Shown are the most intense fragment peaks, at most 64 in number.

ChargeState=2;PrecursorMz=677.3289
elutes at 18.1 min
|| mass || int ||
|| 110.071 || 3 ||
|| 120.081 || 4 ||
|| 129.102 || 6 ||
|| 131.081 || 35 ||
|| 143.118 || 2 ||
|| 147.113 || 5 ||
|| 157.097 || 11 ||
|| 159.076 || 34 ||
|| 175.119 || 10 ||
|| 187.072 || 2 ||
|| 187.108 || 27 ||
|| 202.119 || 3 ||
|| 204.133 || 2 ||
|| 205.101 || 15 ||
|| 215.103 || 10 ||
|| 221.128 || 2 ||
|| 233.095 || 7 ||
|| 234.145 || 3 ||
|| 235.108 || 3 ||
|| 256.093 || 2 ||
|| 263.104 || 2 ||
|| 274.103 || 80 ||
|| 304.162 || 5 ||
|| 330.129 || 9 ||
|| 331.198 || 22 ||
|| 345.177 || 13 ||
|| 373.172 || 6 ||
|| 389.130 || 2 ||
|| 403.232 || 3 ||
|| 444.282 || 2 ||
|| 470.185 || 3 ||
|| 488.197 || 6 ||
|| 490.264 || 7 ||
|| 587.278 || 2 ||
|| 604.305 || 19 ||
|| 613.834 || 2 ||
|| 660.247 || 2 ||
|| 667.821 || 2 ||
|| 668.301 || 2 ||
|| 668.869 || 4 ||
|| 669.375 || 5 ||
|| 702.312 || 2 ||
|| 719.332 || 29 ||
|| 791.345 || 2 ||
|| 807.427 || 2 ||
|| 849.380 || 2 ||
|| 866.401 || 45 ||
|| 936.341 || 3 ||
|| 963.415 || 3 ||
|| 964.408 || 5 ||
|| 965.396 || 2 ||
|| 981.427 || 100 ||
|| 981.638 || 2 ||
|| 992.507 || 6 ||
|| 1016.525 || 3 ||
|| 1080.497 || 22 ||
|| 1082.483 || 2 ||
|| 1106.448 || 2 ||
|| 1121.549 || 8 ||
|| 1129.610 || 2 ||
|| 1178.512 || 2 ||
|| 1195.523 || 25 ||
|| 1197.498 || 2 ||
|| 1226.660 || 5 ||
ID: TMEGQEYAIPSK - good, 90%
Chemical formula: C58H92N14O21S
Error: +11.1 ppm
Cleavages seen: 7 of 11
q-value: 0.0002
Order taken from the database: T1-M2, G4-Q5, E6-A8
Assigned peaks: y1 at 147.113, y2 at 234.145, y3 at 331.198, y4 at 444.282, y7 at 807.427, y9 at 992.507, y10 at 1121.549, b2 at 233.095, y1-18 at 129.102, a2 at 205.101
Another precursor seems to contribute: SADVDFDNSVER (2+), giving b2 at 159.076, y1 at 175.119, b3 at 274.103, y2 at 304.162, b4 at 373.172, y3 at 403.232, b5 at 488.197, y4 at 490.264, y5 at 604.305, y6 at 719.332, y7 at 866.401, y8 at 981.427, y9 at 1080.497, y10 at 1195.523

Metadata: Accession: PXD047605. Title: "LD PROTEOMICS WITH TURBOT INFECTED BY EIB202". Sample organism: Scophthalmus maximus. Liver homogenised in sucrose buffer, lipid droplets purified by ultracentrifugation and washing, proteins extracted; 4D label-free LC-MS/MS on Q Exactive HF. Experimental condition: material: liver lipid droplets; time: 48 hours post-injection; treatment: PBS injection (control). Protein cleavage by trypsin. Instrument = Q Exactive HF; fragmentation = HCD.